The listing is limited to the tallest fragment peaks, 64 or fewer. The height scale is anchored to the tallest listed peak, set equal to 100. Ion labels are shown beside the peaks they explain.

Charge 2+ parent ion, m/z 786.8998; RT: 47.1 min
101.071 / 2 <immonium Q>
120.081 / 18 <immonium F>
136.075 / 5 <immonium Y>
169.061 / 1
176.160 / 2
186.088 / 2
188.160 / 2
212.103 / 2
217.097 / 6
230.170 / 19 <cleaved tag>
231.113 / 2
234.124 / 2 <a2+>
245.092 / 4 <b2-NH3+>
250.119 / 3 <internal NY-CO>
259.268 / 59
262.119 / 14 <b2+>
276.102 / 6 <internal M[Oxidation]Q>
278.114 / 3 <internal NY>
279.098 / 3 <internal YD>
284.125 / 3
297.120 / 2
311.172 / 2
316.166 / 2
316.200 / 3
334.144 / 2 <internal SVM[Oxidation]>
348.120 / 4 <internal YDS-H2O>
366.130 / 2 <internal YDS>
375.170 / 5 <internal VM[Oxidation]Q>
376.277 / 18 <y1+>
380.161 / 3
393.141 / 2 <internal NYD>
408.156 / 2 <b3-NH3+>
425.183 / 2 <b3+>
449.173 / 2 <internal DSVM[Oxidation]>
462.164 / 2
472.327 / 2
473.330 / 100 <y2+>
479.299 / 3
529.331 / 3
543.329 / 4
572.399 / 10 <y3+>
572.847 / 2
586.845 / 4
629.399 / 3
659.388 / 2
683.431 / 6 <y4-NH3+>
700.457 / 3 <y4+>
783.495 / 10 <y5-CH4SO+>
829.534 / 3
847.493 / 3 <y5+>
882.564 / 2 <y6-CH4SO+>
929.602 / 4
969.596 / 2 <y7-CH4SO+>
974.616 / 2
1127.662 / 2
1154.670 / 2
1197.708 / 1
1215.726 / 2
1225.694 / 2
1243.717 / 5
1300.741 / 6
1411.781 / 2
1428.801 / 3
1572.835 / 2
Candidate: FNYDSVM[Oxidation]QVPK[TMT6plex]
Probability: 0.99
Modifications: oxidation on M7 and a TMT 6/10/11-plex tag on K11; Chemical formula: C68[13C]4H110N15[15N]O21S; Theoretical neutral mass: 1571.7857 Da; Precursor mass error: -0.4 ppm; Explained intensity: 62%; Bond coverage: 7 of 10; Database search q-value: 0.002; Source protein: Large ribosomal subunit protein uL5 (rplE, P12877); Stretches of unproven order: F1-N2, D4-V6

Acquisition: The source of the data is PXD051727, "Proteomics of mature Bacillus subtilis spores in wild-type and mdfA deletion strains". The sample was prepared from Bacillus subtilis PY79. Proteolysis was carried out with trypsin. Note that the instrument was Orbitrap Fusion.